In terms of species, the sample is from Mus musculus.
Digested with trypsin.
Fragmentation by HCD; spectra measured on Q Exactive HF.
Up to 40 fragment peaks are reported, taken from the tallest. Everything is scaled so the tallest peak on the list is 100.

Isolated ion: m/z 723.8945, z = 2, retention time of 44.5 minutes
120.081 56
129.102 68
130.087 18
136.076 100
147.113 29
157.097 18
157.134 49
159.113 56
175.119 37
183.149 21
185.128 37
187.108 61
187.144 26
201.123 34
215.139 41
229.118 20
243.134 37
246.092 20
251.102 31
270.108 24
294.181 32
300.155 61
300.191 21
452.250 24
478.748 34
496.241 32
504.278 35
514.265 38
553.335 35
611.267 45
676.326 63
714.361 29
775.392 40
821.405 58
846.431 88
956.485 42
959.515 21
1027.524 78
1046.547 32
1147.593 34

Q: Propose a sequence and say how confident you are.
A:
* SVITSIAVGDESLR	0.99

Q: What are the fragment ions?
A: 159.11 is a2, 175.12 is y1, 187.11 is b2, 300.19 is b3, 504.28 is y4, 676.33 is y6, 775.39 is y7, 846.43 is y8, 959.52 is y9, 1046.55 is y10, 1147.59 is y11